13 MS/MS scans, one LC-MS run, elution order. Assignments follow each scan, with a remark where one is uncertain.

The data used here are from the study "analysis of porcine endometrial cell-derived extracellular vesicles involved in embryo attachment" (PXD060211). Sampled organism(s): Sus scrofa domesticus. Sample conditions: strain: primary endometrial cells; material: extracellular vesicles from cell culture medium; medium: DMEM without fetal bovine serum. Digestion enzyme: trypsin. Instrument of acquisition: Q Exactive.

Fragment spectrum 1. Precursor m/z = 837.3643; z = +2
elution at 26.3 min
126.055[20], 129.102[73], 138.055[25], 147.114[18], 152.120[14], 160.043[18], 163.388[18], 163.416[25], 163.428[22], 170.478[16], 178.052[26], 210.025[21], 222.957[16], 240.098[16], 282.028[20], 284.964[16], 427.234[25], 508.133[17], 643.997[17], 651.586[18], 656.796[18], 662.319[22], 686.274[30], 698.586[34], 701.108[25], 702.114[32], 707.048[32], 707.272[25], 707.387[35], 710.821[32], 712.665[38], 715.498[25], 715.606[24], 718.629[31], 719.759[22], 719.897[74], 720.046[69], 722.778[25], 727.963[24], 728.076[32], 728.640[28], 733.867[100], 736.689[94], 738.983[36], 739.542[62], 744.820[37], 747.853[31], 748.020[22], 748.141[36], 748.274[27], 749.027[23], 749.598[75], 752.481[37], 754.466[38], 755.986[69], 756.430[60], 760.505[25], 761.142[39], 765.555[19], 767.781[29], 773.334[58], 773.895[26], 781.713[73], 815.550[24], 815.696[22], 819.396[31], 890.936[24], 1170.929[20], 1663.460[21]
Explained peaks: none made
Top candidate: no confident match

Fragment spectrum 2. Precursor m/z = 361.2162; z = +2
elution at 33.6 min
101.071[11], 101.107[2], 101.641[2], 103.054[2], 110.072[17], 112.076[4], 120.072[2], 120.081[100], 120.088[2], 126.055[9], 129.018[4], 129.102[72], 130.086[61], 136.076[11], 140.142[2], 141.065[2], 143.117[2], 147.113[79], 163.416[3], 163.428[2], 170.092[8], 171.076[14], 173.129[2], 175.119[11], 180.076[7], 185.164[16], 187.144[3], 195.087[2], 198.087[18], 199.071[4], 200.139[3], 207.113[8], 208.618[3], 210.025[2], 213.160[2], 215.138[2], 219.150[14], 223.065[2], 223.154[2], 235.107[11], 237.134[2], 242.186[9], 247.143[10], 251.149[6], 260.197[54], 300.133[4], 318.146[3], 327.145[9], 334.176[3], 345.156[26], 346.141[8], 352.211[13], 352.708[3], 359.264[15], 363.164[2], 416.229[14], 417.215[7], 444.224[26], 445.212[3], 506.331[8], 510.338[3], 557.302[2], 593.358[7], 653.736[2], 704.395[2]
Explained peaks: none made
Top candidate: none found

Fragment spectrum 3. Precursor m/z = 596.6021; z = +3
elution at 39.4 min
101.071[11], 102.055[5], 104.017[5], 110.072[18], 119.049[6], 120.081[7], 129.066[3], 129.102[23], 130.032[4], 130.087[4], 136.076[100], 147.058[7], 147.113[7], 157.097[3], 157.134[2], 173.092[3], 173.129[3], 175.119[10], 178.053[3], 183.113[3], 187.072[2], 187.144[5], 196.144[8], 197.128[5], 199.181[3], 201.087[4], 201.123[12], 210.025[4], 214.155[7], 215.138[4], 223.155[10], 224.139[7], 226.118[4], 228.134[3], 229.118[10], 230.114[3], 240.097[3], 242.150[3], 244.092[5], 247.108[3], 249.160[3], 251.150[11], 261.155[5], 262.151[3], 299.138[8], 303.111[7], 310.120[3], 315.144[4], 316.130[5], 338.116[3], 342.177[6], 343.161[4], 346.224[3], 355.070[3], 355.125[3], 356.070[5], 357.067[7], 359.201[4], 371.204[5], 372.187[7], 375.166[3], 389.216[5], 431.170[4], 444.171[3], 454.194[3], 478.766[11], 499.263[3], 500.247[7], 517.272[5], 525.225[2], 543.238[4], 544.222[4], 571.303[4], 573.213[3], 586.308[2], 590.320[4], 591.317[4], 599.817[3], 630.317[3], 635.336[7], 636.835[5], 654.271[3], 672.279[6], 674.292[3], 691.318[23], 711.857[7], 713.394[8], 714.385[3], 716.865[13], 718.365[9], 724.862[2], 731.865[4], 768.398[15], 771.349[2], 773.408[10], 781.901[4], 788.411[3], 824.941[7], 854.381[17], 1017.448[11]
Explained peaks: 147.113 y_1 | 261.155 y_2 | 389.216 y_3 | 517.272 y_4 | 691.318 y_5 | 854.381 y_6 | 1017.448 y_7 | 229.118 b_2 | 544.222 b_5 | 672.279 b_7 | 771.349 b_8 | 129.102 y_1-18 | 130.087 y_1-17 | 371.204 y_3-18 | 372.187 y_3-17 | 499.263 y_4-18 | 500.247 y_4-17 | 674.292 y_5-17 | 654.271 b_7-18 | 201.123 a_2 | 228.134 int AGV | 244.092 int DAG | 343.161 int DAGV | 431.170 int C[+71.0371]QQ | 101.071 imm. Q | 102.055 imm. E | 136.076 imm. Y
Top candidate: VEAEDAGVYYC[+71.0371]QQNK [90%]

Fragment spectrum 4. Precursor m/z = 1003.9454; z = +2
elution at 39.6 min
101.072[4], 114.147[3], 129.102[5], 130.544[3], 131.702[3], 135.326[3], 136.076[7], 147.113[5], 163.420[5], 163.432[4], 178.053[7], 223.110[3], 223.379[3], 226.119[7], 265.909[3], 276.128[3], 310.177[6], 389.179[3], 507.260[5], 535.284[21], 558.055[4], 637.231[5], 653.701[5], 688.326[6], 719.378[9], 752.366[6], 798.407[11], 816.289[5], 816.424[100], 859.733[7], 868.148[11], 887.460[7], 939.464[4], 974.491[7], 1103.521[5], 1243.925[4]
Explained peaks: 147.113 y_1 | 310.177 y_2 | 535.284 y_4 | 719.378 y_6 | 816.424 y_7 | 887.460 y_8 | 974.491 y_9 | 1103.521 y_10 | 129.102 y_1-18 | 798.407 y_7-18 | 223.110 a_2 | 226.119 int PQ | 389.179 int PQY | 101.072 imm. Q | 136.076 imm. Y
Top candidate: SYQM(ox)TNYESAPPSPQYK [98%]
Protein: Gamma-glutamylcyclotransferase (GGCT, A0A8D0ZGK5) | Residues: 124-140

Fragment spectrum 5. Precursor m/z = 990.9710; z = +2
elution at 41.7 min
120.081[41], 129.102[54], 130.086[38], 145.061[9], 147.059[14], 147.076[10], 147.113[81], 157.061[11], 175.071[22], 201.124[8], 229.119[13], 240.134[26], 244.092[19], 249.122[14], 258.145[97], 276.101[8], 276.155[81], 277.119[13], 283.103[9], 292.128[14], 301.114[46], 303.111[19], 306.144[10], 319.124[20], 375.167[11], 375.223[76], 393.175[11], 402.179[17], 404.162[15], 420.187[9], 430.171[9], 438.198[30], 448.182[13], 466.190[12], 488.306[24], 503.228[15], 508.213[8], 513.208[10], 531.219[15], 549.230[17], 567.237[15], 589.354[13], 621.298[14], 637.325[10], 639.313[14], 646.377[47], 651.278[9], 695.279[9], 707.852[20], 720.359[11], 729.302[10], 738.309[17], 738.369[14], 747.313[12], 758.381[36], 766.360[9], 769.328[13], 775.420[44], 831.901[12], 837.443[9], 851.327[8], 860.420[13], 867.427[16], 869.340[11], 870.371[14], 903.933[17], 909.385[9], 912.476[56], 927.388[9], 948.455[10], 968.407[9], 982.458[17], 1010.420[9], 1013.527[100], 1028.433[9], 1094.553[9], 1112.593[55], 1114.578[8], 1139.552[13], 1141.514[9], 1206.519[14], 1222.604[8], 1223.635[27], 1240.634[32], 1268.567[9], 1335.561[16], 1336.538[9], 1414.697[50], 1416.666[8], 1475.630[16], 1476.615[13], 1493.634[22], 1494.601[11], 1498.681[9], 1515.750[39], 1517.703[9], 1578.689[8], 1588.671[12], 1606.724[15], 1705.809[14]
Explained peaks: 147.113 y_1 | 276.155 y_2 | 375.223 y_3 | 488.306 y_4 | 589.354 y_5 | 646.377 y_6 | 775.420 y_7 | 912.476 y_8 | 1013.527 y_9 | 1112.593 y_10 | 1240.634 y_11 | 1414.697 y_12 | 707.852 y_12^2+ | 1515.750 y_13 | 758.381 y_13^2+ | 831.901 y_14^2+ | 860.420 y_15^2+ | 903.933 y_16^2+ | 175.071 b_2 | 319.124 b_4 | 466.190 b_5 | 567.237 b_6 | 869.340 b_8 | 968.407 b_9 | 1206.519 b_11 | 1335.561 b_12 | 1493.634 b_14 | 747.313 b_14^2+ | 1606.724 b_15 | 129.102 y_1-18 | 130.086 y_1-17 | 258.145 y_2-18 | 1223.635 y_11-17 | 157.061 b_2-18 | 244.092 b_3-18 | 301.114 b_4-18 | 448.182 b_5-18 | 549.230 b_6-18 | 851.327 b_8-18 | 1475.630 b_14-18 | 1476.615 b_14-17 | 738.309 b_14-18^2+ | 147.076 a_2 | 438.198 a_5 | 982.458 precursor-17^2+ | 145.061 int SG | 201.124 int VT | 229.119 int VE | 249.122 int FT | 276.101 int TC[+71.0371] | 292.128 int SGF | 303.111 int C[+71.0371]Q | 306.144 int GFT | 393.175 int SGFT | 402.179 int C[+71.0371]QV | 404.162 int TC[+71.0371]Q | 503.228 int TC[+71.0371]QV | 120.081 imm. F
Top candidate: SSSGFTC[+71.0371]QVTHEGTIVEK [90%]

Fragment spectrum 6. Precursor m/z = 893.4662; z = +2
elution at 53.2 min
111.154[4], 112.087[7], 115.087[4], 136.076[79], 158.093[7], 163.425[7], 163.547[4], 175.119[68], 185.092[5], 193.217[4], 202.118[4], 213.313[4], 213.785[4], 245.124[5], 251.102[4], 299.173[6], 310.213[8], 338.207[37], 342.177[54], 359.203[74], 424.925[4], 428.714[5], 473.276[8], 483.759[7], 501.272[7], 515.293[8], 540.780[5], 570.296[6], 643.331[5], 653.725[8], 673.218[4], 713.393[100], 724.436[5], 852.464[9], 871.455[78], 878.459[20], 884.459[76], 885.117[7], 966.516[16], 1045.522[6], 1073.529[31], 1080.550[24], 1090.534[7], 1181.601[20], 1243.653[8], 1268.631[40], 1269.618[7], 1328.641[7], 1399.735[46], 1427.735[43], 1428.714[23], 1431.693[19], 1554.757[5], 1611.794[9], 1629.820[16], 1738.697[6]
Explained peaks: 175.119 y_1 | 359.203 y_3 | 515.293 y_5 | 713.393 y_7 | 643.331 y_12^2+ | 338.207 b_3 | 501.272 b_4 | 1073.529 b_9 | 1328.641 b_12 | 1427.735 b_13 | 1611.794 b_15 | 158.093 y_1-17 | 245.124 y_2-17 | 342.177 y_3-17 | 852.464 y_8-17 | 966.516 y_9-17 | 483.759 y_9-17^2+ | 1080.550 y_10-17 | 540.780 y_10-17^2+ | 1181.601 y_11-17 | 1268.631 y_12-17 | 1431.693 y_13-17 | 570.296 b_5-18 | 310.213 a_3 | 473.276 a_4 | 1399.735 a_13 | 884.459 precursor-18^2+ | 185.092 int PS | 251.102 int YS | 112.087 imm. R-17 | 136.076 imm. Y
Top candidate: (pyro)-QLIYSTNNRPTGVPSR [90%]

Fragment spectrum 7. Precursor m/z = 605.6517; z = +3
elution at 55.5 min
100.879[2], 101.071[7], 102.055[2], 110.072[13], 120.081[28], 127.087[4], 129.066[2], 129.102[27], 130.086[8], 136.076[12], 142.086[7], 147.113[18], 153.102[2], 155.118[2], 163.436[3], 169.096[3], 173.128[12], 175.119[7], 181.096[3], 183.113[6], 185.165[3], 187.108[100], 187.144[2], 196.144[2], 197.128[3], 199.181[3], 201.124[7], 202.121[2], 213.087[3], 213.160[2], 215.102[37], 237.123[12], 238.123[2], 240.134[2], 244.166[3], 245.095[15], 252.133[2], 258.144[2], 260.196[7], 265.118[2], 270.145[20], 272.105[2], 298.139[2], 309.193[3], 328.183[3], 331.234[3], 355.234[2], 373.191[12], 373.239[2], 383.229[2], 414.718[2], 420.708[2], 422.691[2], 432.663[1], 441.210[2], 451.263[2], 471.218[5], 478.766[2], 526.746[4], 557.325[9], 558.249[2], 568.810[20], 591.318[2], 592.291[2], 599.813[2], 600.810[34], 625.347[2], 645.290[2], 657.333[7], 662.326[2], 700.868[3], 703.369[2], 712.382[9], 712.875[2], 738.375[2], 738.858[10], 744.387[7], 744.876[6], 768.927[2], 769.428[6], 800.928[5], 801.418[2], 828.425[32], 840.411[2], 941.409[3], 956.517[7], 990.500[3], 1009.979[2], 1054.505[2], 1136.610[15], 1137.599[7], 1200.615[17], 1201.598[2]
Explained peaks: 147.113 y_1 | 260.196 y_2 | 331.234 y_3 | 557.325 y_5 | 828.425 y_7 | 414.718 y_7^2+ | 956.517 y_8 | 478.766 y_8^2+ | 1200.615 y_10 | 600.810 y_10^2+ | 700.868 y_12^2+ | 744.387 y_13^2+ | 800.928 y_14^2+ | 215.102 b_2 | 328.183 b_3 | 712.382 b_7 | 129.102 y_1-18 | 130.086 y_1-17 | 1136.610 y_10-64 | 568.810 y_10-64^2+ | 592.291 y_10-17^2+ | 768.927 y_14-64^2+ | 187.108 a_2 | 173.128 int LS-28 | 183.113 int LS-18 | 185.165 int VL-28 | 201.124 int LS | 213.160 int VL | 245.095 int PM[+15.9949] | 272.105 int PC[+71.0371] | 298.139 int PEA | 373.191 int PM[+15.9949]K | 102.055 imm. E
Top candidate: DVLSSLPM[+15.9949]KPC[+71.0371]PEAIK [90%]

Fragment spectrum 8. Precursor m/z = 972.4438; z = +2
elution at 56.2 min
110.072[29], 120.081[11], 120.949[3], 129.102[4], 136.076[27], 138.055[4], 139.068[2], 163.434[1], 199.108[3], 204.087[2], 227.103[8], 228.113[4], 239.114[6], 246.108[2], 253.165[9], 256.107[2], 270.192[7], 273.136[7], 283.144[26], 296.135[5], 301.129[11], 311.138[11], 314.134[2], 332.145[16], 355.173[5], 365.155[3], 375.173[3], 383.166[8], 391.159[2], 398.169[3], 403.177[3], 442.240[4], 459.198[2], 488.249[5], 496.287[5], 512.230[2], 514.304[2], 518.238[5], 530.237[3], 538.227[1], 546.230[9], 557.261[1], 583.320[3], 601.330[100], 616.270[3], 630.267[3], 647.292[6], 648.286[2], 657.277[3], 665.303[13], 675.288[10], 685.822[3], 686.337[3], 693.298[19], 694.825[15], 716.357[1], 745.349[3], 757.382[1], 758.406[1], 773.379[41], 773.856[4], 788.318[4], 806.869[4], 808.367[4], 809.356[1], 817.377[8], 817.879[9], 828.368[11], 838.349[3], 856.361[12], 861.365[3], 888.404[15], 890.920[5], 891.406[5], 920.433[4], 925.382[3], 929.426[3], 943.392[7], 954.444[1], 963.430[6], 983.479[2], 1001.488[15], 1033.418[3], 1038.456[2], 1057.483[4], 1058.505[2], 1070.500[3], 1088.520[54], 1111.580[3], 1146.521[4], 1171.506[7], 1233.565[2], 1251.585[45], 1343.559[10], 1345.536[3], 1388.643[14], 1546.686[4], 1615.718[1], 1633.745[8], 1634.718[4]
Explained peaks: 332.145 y_3 | 488.249 y_4 | 601.330 y_5 | 716.357 y_6 | 773.379 y_7 | 888.404 y_8 | 1001.488 y_9 | 1088.520 y_10 | 1251.585 y_11 | 1388.643 y_12 | 694.825 y_12^2+ | 745.349 y_13^2+ | 773.856 y_14^2+ | 1633.745 y_15 | 817.377 y_15^2+ | 311.138 b_2 | 398.169 b_3 | 693.298 b_6 | 856.361 b_7 | 943.392 b_8 | 1171.506 b_10 | 1343.559 b_12 | 806.869 b_14^2+ | 314.134 y_3-18 | 583.320 y_5-18 | 983.479 y_9-18 | 1070.500 y_10-18 | 1233.565 y_11-18 | 685.822 y_12-18^2+ | 808.367 y_15-18^2+ | 538.227 b_5-18 | 675.288 b_6-18 | 838.349 b_7-18 | 925.382 b_8-18 | 283.144 a_2 | 665.303 a_6 | 828.368 a_7 | 963.430 precursor-18^2+ | 199.108 int PE-28 | 227.103 int PE | 239.114 int TH | 246.108 int SGT | 270.192 int LR | 273.136 int HY-28 | 296.135 int GTH | 301.129 int HY | 383.166 int SGTH | 442.240 int GDLR | 459.198 int GTHY | 496.287 int LRPE | 110.072 imm. H | 120.081 imm. F | 136.076 imm. Y | 817.879 y_15^2+ isotope
Top candidate: YFSGTHYSLDGDLRPES [99%]

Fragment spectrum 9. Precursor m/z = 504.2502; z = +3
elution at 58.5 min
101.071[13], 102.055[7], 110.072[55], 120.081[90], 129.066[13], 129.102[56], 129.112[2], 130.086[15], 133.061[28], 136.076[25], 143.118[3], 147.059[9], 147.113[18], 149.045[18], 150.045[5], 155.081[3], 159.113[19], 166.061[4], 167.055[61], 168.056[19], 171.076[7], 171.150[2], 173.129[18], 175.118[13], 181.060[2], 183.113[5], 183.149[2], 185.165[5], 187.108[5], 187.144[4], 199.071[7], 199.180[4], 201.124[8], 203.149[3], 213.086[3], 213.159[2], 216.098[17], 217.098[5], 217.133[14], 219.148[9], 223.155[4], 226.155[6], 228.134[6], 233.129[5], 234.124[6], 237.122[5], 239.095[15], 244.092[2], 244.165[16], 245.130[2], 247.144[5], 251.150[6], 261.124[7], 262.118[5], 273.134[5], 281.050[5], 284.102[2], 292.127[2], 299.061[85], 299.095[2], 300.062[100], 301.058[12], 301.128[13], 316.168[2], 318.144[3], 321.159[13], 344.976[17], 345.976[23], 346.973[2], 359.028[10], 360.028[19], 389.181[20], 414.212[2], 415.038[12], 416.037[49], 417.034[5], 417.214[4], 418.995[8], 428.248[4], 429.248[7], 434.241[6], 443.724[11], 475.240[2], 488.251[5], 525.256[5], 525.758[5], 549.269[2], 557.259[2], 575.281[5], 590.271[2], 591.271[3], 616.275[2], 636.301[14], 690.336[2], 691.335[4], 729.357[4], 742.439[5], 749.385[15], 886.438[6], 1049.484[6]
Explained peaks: 147.113 y_1 | 321.159 y_2 | 434.241 y_3 | 549.269 y_4 | 636.301 y_5 | 749.385 y_6 | 886.438 y_7 | 443.724 y_7^2+ | 525.256 y_8^2+ | 216.098 b_2 | 129.102 y_1-18 | 130.086 y_1-17 | 417.214 y_3-17 | 199.071 b_2-17 | 414.212 int YHL | 110.072 imm. H | 120.081 imm. F | 136.076 imm. Y | 525.758 y_8^2+ isotope
Top candidate: TNFVYHLSDLC[+71.0371]K [90%]
Protein: Joining chain of multimeric IgA and IgM (JCHAIN, A0A8D0VP72) | Residues: 110-121

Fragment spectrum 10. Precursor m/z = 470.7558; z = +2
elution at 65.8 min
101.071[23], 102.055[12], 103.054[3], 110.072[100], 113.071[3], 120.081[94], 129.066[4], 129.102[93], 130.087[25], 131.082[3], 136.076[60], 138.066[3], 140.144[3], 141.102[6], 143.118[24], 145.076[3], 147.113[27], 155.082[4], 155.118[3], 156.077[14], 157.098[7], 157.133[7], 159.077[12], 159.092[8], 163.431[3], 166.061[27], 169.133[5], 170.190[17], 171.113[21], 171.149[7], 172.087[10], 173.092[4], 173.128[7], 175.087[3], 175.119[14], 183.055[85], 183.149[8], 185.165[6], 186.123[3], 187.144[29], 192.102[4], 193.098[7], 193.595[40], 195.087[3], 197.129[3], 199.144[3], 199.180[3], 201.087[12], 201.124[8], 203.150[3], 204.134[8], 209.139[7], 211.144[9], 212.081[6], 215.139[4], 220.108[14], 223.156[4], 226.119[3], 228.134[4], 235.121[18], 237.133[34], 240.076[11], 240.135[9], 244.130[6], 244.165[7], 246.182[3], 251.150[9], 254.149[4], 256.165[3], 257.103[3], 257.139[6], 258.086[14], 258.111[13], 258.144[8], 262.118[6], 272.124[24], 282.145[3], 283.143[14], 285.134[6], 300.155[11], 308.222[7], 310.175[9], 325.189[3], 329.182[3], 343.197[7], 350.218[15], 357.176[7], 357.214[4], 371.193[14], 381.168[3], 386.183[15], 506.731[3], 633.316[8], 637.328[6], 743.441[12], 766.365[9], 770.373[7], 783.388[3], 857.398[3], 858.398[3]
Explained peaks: none made
Top candidate: no peptide assigned

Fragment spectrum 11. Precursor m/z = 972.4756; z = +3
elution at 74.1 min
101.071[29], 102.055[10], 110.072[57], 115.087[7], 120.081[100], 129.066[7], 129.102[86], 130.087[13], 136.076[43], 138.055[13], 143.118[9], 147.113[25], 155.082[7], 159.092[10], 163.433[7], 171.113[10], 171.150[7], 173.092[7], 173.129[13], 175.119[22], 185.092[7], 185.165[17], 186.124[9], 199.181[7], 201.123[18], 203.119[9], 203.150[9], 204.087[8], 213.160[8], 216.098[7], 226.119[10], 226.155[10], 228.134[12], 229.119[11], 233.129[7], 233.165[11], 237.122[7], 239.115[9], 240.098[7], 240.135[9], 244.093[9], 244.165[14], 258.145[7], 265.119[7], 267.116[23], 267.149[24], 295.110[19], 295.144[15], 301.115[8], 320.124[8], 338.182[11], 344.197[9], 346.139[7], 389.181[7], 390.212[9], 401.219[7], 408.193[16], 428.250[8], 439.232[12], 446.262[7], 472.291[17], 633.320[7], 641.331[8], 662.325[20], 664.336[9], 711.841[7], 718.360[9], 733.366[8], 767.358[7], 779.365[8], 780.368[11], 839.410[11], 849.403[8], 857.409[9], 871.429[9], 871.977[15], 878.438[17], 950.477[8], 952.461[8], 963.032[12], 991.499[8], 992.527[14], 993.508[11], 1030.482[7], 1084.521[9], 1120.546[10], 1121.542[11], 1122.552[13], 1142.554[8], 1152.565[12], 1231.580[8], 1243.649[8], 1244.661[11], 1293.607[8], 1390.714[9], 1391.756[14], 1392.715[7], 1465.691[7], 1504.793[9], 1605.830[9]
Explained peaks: 147.113 y_1 | 633.320 y_6 | 857.409 y_8 | 1084.521 y_10 | 1465.691 y_13 | 733.366 y_13^2+ | 1152.565 y_20^2+ | 295.110 b_2 | 408.193 b_3 | 129.102 y_1-18 | 130.087 y_1-17 | 839.410 y_8-18 | 344.197 b_3-64 | 401.219 b_4-64 | 1122.552 b_10-18 | 267.116 a_2 | 338.182 int LSH | 428.250 int PTTK | 101.071 imm. Q | 110.072 imm. H | 120.081 imm. F | 136.076 imm. Y
Top candidate: M(ox)FLGFPTTKTYFPHFNLSHGSDQVK [90%]

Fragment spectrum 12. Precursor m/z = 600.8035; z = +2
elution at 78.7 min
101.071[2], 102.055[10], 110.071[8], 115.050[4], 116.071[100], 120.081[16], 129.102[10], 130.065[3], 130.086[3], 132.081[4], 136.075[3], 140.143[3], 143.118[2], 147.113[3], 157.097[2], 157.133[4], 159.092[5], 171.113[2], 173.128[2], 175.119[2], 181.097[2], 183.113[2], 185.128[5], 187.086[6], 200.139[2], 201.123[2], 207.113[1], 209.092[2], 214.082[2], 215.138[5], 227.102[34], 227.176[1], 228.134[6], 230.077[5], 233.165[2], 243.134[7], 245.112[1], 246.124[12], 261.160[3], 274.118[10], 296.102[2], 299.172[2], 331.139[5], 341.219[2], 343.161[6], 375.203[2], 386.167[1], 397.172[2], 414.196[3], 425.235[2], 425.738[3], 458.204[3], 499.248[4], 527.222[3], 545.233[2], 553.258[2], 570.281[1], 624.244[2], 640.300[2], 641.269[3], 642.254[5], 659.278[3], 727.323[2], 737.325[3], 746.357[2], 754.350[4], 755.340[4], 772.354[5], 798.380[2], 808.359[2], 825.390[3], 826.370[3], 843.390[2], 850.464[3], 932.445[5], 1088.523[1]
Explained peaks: 116.071 y_1 | 245.112 y_2 | 274.118 b_2 | 331.139 b_3 | 545.233 b_5 | 659.278 b_6 | 772.354 b_7 | 843.390 b_8 | 227.102 y_2-18 | 527.222 b_5-18 | 641.269 b_6-18 | 642.254 b_6-17 | 754.350 b_7-18 | 755.340 b_7-17 | 825.390 b_8-18 | 826.370 b_8-17 | 246.124 a_2 | 129.102 int GV-28 | 157.097 int GV | 157.133 int LA-28 | 185.128 int LA | 200.139 int NL-28 | 215.138 int LE-28 | 228.134 int NL | 230.077 int DN | 243.134 int LE | 299.172 int NLA | 343.161 int DNL | 386.167 int GVDN | 414.196 int DNLA | 458.204 int WGVD | 102.055 imm. E | 159.092 imm. W
Top candidate: SWGVDNLALEP [90%]

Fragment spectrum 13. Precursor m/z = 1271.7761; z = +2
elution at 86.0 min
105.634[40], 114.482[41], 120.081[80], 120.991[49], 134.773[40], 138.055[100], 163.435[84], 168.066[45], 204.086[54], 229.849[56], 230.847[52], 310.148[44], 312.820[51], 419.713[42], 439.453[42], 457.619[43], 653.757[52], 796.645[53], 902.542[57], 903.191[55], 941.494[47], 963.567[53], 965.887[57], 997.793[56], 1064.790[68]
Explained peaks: none made
Top candidate: unassigned